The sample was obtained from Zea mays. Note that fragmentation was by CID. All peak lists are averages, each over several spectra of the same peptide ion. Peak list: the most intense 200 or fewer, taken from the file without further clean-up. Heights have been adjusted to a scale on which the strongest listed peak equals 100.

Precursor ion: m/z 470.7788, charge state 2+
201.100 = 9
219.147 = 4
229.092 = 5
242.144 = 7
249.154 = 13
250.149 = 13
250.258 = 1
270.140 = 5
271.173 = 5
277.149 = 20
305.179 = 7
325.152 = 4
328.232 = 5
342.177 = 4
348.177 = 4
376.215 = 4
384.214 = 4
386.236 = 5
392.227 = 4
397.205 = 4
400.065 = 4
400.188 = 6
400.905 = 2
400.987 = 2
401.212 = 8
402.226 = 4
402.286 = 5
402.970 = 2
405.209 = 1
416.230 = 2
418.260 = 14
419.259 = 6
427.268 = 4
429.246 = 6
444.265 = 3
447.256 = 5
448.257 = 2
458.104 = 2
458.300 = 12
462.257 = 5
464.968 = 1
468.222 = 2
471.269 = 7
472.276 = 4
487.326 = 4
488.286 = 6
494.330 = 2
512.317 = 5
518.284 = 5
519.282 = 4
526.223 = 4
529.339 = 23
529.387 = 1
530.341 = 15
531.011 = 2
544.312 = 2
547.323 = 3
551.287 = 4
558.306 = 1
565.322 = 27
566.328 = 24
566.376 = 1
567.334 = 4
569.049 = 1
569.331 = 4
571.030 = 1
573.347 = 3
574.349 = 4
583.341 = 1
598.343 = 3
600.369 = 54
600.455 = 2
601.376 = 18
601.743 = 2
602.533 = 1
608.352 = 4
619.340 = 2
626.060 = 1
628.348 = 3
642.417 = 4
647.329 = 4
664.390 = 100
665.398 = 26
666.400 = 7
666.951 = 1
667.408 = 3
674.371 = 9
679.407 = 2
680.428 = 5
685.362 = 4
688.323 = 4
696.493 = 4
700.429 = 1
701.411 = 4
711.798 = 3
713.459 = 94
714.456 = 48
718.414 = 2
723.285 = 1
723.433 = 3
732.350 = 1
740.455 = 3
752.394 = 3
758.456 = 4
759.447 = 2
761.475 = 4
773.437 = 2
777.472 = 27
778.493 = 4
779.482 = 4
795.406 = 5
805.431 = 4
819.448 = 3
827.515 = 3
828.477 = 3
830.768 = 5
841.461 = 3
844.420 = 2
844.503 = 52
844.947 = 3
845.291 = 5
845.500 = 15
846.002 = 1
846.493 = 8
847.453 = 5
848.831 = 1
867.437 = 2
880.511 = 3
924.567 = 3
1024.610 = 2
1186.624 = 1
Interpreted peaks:
- 249.154: a2
- 277.149: b2
- 305.179: y3
- 376.215: b3
- 418.260: y4
- 419.259: y4 isotope
- 447.256: VFIS internal
- 448.257: VFIS internal isotope
- 462.257: prec-NH3++
- 547.323: y5-H2O
- 565.322: y5
- 664.390: y6
- 665.398: y6 isotope
- 666.400: y6 2nd isotope
- 667.408: y6 3rd isotope
- 759.447: y7-H2O
- 777.472: y7
Interpretation: YLVFISAK
Probability: 99%
Alternatives: none
Modifications: none
Chemical formula: C47H73N9O11
Theoretical neutral mass: 939.5430 Da
Bonds covered: 5 of 7
Order not shown by the fragments: S6-K8